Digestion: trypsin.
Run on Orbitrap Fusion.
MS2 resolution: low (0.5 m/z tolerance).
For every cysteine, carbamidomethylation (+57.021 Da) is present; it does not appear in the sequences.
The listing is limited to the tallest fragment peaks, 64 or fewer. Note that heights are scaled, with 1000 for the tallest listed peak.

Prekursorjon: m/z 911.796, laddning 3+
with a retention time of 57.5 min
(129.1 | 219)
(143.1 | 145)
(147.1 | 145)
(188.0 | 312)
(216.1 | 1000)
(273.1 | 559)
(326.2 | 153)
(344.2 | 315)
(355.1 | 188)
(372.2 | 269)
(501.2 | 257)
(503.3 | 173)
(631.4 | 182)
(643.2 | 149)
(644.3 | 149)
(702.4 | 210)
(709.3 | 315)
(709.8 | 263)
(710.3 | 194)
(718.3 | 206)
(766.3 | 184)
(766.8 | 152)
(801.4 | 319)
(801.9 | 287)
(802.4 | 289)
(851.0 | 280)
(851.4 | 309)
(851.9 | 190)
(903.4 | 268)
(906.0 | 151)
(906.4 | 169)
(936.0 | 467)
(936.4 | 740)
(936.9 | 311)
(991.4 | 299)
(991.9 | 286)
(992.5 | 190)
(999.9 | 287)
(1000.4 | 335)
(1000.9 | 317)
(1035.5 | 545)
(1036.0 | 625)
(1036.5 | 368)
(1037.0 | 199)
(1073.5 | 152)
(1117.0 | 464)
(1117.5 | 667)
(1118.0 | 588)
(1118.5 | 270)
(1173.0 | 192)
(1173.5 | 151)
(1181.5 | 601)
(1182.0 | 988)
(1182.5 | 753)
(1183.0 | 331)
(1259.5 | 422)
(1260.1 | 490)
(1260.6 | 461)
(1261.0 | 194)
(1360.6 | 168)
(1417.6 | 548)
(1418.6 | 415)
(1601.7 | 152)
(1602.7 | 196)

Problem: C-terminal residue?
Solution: K, lysine.

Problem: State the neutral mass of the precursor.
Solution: By the relation M = (m/z − 1.00728) × 3, M is 2732.366 Da.

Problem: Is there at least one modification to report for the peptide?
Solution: No.

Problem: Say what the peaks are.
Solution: 216.1 (b2) | 1182.0 (y22++) | 936.4 (y18++) | 1117.5 (y21++) | 1036.0 (y20++) | 273.1 (b3) | 1417.6 (y13) | 1260.1 (y24++) | 1418.6 (y13 M+1) | 1000.4 (y19++) | 801.4 (y15++) | 709.3 (y13++) | 188.0 (a2) | 851.4 (y16++) | 991.4 (y19-NH3++ or y19-H2O++) | 372.2 (b4) | 903.4 (b9-NH3) | 501.2 (b5) | 129.1 (y1-H2O) | 702.4 (y6) | 718.3 (b7-NH3) | 1173.0 (y22-NH3++ or y22-H2O++) | 355.1 (b4-NH3) | 766.3 (y14++) | 631.4 (y5) | 503.3 (y4) | 1360.6 (y12) | 1601.7 (y15) | 1073.5 (y9) | 906.0 (precursor-H2O+++) | 147.1 (y1)

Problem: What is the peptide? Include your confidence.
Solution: NTGVEYAQGLVALGGDDEELAKENIK
Confidence in the match: 0.99

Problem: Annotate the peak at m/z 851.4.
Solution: Ion y16++ is the peak at m/z 851.4: the last 16 residues (VALGGDDEELAKENIK), charge 2+.